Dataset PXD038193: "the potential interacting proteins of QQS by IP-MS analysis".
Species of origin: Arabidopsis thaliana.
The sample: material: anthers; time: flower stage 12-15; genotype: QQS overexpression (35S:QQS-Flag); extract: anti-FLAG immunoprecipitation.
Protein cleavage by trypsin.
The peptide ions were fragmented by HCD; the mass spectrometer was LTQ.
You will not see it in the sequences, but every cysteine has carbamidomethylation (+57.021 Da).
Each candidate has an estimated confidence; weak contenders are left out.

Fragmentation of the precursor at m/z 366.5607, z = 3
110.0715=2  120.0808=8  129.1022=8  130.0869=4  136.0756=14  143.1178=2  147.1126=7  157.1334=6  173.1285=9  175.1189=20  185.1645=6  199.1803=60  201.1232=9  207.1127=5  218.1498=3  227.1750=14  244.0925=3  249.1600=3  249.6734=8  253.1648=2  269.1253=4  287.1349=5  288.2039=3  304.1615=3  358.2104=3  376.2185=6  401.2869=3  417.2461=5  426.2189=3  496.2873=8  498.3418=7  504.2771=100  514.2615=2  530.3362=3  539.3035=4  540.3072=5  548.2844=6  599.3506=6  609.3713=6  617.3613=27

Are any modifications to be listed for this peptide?
No reportable modification.

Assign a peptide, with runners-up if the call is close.
  IRPELLGTAK | 99%

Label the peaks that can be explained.
147.1126  y1
218.1498  y2
376.2185  y4
496.2873  b4
609.3713  b5
129.1022  y1-H2O
130.0869  y1-NH3
201.1232  y2-NH3
358.2104  y4-H2O
253.1648  b2-NH3
175.1189  b3-H2O++

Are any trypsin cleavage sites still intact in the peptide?
The peptide contains none.

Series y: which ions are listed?
y1, y2 and y4.

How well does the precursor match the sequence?
Calculated m/z 366.5608 implies an error of -0.2 ppm.

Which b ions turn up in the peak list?
b4 and b5.